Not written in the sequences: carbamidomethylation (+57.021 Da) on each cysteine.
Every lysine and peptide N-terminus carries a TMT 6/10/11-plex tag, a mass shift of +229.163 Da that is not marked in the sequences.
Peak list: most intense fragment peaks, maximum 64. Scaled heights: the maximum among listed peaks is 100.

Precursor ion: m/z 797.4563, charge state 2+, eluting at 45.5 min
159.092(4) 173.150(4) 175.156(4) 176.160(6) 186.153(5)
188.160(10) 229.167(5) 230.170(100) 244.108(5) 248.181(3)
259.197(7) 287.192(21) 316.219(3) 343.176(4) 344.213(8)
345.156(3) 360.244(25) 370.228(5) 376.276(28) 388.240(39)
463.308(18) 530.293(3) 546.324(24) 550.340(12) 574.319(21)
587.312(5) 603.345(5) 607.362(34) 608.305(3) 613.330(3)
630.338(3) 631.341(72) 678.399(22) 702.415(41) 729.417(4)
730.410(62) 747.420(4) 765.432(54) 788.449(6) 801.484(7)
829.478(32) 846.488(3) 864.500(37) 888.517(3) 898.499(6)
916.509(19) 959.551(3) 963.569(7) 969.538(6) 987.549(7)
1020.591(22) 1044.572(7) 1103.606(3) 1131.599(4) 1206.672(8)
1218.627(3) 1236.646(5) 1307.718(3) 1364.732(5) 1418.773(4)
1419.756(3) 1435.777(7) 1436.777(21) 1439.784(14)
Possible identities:
  GTWGVVSAGSSK [99%]
PTMs: only the fixed ones; Monoisotopic mass: 1592.8928 Da; Bonds covered: 11 of 11; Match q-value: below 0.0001; Taxon: Mus musculus; Precursor neutral mass: 1592.898 Da; Residues whose order the peaks leave open: none
Fragment matches: W immonium at 159.092; cleaved tag at 230.170; internal WG at 244.108; a1 at 259.197; b1 at 287.192; internal WGV at 343.176; internal TWG at 345.156; a2 at 360.244; b2-H2O at 370.228; y1 at 376.276; b2 at 388.240; y2 at 463.308; a3 at 546.324; y3 at 550.340; b3 at 574.319; a4 at 603.345; y4 at 607.362; b4-H2O at 613.330; b4 at 631.341; y5 at 678.399; a5 at 702.415; b5 at 730.410; y6-H2O at 747.420; y6 at 765.432; precursor-H2O++ at 788.449; a6 at 801.484; b6 at 829.478; y7-H2O at 846.488; y7 at 864.500; a7 at 888.517; b7-H2O at 898.499; b7 at 916.509; a8 at 959.551; y8 at 963.569; b8-H2O at 969.538; b8 at 987.549; y9 at 1020.591; b9 at 1044.572; a10 at 1103.606; b10 at 1131.599; y10 at 1206.672; b11 at 1218.627; y11 at 1307.718

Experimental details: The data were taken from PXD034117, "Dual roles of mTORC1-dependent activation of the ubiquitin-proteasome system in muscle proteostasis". This one is from Mus musculus. Digest: trypsin. The instrument used was Q Exactive HF.